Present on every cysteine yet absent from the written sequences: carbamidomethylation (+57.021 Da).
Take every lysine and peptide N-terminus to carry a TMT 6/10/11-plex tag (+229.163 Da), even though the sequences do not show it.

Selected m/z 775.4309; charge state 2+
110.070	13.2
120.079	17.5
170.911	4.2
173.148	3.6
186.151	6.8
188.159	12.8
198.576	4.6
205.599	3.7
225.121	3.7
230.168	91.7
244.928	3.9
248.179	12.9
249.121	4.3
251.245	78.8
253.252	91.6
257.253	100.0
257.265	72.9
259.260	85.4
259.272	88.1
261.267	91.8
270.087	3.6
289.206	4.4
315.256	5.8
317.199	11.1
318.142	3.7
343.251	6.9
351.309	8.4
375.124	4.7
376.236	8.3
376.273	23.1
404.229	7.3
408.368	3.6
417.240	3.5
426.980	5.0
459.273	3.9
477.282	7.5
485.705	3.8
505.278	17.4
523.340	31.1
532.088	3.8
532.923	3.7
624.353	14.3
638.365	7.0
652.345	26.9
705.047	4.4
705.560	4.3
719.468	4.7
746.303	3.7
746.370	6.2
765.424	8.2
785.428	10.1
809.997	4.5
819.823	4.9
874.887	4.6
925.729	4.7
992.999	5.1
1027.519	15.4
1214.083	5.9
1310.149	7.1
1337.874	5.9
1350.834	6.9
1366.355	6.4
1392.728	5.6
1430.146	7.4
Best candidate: SSTFLFDFK, probability 99%
Formula: C69[13C]8H114N12[15N]2O19 | Calculated monoisotopic mass: 1548.8594 Da | Error: -7.8 ppm | Share of listed intensity explained: 26% | Organism: Mytilus galloprovincialis
Assigned peaks: 120.079 Imm-F; 230.168 whole tag; 289.206 a(1); 317.199 b(1); 376.236 a(2); 376.273 y(1); 404.229 b(2); 477.282 a(3); 505.278 b(3); 523.340 y(2); 624.353 a(4); 638.365 y(3); 652.345 b(4); 765.424 b(5); 785.428 y(4); 1027.519 b(7)

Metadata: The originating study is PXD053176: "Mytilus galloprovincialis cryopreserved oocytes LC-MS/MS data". Sample source (organism): Mytilus galloprovincialis. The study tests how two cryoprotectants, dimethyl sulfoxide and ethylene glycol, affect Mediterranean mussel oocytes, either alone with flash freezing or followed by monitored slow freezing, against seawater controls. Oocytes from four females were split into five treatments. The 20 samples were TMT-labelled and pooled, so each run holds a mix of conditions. Experimental condition: material: oocytes; multiplexed conditions: seawater control, DMSO 1.5 M, ethylene glycol 1.5 M, each cryoprotectant with flash freezing or monitored slow freezing; fraction: 7. Protease used: trypsin. Acquired on LTQ Orbitrap Elite.